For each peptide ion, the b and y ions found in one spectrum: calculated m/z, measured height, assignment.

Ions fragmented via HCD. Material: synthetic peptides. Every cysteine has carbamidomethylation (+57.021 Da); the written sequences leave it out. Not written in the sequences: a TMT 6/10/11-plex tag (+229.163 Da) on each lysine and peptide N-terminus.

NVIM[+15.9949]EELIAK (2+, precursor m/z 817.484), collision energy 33
344.21 739 b1
376.28 869 y1
443.28 999 b2
447.31 889 y2
556.37 829 b3
560.40 360 y3
673.48 360 y4
703.40 80 b4
802.52 230 y5
832.44 100 b5
931.57 210 y6
961.49 150 b6
1074.57 100 b7
1078.60 100 y7
1187.65 110 b8
1191.69 60 y8
1258.69 30 b9

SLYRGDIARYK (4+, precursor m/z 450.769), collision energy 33
270.17 40 y2^2+
317.20 140 b1
348.22 20 y3^2+
375.23 170 b4^2+
376.28 390 y1
383.74 100 y4^2+
403.24 20 y8^3+
403.74 20 b5^2+
421.25 320 b9^3+
430.29 420 b2
440.28 819 y5^2+
457.60 30 y9^3+
461.25 999 b6^2+
475.60 30 b10^3+
495.29 30 y10^3+
497.80 80 y6^2+
517.80 230 b7^2+
526.31 519 y7^2+
539.34 290 y2
553.31 150 b8^2+
593.35 80 b3
749.45 20 b4

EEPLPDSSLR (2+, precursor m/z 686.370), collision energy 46
175.12 829 y1
288.20 110 y2
359.21 729 b1
375.24 70 y3
462.27 999 y4
488.26 779 b2
577.29 40 y5
585.31 460 b3
674.35 150 y6
698.39 400 b4
787.43 30 y7
884.48 240 y8
910.47 90 b6
997.50 20 b7
1013.53 40 y9